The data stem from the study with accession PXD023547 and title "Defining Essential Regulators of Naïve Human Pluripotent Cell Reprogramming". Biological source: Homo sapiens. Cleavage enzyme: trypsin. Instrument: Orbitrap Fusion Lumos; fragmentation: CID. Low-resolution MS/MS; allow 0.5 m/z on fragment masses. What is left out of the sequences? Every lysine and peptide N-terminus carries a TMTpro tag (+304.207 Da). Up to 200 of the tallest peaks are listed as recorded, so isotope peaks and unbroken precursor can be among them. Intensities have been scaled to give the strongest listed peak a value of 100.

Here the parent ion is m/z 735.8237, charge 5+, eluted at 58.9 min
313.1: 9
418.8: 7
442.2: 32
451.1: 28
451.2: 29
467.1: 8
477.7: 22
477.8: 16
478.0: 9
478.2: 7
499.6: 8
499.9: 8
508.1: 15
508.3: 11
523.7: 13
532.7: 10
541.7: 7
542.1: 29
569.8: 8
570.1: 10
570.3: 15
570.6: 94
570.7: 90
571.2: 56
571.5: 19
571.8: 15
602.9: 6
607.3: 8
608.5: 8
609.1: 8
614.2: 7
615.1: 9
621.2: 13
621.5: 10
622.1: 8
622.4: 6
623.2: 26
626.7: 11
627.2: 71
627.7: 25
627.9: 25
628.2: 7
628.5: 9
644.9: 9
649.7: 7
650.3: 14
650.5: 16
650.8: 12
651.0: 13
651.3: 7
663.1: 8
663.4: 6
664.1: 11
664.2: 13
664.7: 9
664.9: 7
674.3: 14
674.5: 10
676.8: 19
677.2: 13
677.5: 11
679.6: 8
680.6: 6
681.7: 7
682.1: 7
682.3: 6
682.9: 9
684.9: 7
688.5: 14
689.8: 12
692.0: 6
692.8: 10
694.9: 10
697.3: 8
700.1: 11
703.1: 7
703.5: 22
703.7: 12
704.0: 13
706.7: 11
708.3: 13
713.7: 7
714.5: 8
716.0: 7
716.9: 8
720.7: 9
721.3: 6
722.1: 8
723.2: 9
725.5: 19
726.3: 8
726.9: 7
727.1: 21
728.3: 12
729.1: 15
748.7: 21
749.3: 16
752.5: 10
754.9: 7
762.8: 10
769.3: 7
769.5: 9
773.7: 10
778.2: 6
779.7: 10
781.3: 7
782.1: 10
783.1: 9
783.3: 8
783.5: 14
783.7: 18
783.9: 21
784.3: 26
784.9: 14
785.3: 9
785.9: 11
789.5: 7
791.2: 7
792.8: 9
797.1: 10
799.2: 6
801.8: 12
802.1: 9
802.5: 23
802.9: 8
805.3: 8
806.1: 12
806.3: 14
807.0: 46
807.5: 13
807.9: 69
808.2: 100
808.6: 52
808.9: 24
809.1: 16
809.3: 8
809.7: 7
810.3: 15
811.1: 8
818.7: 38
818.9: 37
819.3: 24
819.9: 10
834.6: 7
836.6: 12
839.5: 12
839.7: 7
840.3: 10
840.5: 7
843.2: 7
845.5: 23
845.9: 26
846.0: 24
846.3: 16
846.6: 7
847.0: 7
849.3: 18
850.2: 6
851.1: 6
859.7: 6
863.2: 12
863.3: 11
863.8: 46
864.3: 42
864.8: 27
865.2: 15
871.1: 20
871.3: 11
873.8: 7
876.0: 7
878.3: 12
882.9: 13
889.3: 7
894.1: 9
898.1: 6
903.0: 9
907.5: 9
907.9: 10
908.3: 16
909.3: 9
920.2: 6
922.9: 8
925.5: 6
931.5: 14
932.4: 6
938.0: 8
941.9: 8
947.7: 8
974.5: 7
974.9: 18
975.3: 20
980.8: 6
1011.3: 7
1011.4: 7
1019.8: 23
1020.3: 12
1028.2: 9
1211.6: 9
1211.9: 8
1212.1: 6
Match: NGFIQSLKDDPSQS(-18.01)TNVLGEAKK
Est. probability: 0.65
Alternatives: NGFIQSLKDDPSQST(-18.01)NVLGEAKK (0.15); something unlisted (0.20)
These differ only in where the modification sits.
Protein: Immunoglobulin G-binding protein A (spa, P38507)
Residues: 123-145
Taxon: Staphylococcus aureus
Observed mass: 3674.082 Da
Fragment annotation for the first candidate: y2++ (442.2); y1 (451.2); y5++ (570.7); b3 (623.2); y6++ (627.2); y10++ (818.9); b10++ (863.8); b5 (864.3); y11++ (882.9); y13++ (974.9); b17++ (1211.6)